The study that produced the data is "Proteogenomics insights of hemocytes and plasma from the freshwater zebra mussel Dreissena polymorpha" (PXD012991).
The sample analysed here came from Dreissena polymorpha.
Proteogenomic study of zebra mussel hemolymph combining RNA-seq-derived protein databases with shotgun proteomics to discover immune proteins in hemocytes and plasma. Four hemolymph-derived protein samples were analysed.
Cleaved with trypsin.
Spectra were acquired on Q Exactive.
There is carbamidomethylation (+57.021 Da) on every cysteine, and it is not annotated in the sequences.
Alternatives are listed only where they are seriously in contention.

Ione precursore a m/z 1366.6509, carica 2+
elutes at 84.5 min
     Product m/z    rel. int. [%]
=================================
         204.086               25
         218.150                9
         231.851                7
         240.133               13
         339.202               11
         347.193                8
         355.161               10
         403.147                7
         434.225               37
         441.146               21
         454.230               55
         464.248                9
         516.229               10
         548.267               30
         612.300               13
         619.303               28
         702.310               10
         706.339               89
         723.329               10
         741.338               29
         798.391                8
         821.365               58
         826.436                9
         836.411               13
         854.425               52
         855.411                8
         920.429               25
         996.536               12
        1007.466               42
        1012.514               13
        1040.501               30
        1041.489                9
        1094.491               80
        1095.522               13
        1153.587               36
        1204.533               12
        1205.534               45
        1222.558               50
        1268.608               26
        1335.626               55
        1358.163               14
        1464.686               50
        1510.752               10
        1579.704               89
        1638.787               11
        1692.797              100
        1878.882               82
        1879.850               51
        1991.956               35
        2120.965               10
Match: [Gln->pyro-Glu]-QKVDSAELWLDEIQSSVDSANSEAK
Reliability: almost certain, 99%
Lower-ranked matches: n/a
Mods: cyclisation to pyroglutamate on the N-terminus
Calculated monoisotopic mass: 2731.2824 Da
Precursor error: +1.8 ppm
Backbone bonds with an ion: 21 of 24
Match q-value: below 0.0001
Taxon: Dreissena polymorpha
Neutral mass: 2731.287 Da
Stretches of unproven order: Q1-K2, S5-A6, A24-K25
Fragment annotation:
  218.150 y2
  347.193 y3
  434.225 y4
  548.267 y5
  619.303 y6
  706.339 y7
  821.365 y8
  920.429 y9
  1007.466 y10
  1094.491 y11
  1222.558 y12
  1335.626 y13
  1464.686 y14
  1579.704 y15
  1692.797 y16
  1878.882 y17
  1991.956 y18
  2120.965 y19
  240.133 b2
  339.202 b3
  454.230 b4
  612.300 b6
  741.338 b7
  854.425 b8
  1040.501 b9
  1153.587 b10
  1268.608 b11
  1510.752 b13
  1638.787 b14
  1204.533 y12-H2O
  1205.534 y12-NH3
  723.329 b7-H2O
  836.411 b8-H2O
  826.436 a8
  1012.514 a9
  403.147 int. DSAE